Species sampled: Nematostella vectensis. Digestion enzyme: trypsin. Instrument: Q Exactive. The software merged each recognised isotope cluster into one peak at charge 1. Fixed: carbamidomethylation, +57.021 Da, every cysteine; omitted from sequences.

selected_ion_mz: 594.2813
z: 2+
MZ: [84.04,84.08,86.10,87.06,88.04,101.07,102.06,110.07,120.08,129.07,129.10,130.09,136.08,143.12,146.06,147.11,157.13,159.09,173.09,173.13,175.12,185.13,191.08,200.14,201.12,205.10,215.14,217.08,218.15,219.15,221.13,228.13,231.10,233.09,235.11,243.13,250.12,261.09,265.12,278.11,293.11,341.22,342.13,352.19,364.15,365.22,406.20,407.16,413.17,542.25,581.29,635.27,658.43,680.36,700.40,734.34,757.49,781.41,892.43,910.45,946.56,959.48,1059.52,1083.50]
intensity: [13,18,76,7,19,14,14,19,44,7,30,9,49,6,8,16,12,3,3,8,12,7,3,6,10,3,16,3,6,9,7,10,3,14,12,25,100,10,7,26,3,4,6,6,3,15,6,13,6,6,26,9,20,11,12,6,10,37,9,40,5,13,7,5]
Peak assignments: 147.11 = y1, 218.15 = y2, 365.22 = y3, 581.29 = y5, 680.36 = y6, 781.41 = y7, 910.45 = y8, 278.11 = b2, 407.16 = b3, 129.10 = y1-H2O, 130.09 = y1-NH3, 200.14 = y2-H2O, 201.12 = y2-NH3, 892.43 = y8-H2O, 261.09 = b2-NH3, 87.06 = a1, 250.12 = a2, 217.08 = internal-TD, 231.10 = internal-ET, 265.12 = internal-YE-CO, 293.11 = internal-YE, 364.15 = internal-TDF, 84.04 = immonium E-H2O, 84.08 = immonium K-NH3, 88.04 = immonium D, 102.06 = immonium E, 120.08 = immonium F, 136.08 = immonium Y
Best match: NYETVTDFAK (confident)
Mods: none | Theoretical neutral mass: 1186.5506 Da | Explained intensity: 58% | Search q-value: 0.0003 | Measured neutral mass: 1186.548 Da | Order taken from the database: N1-Y2, T6-D7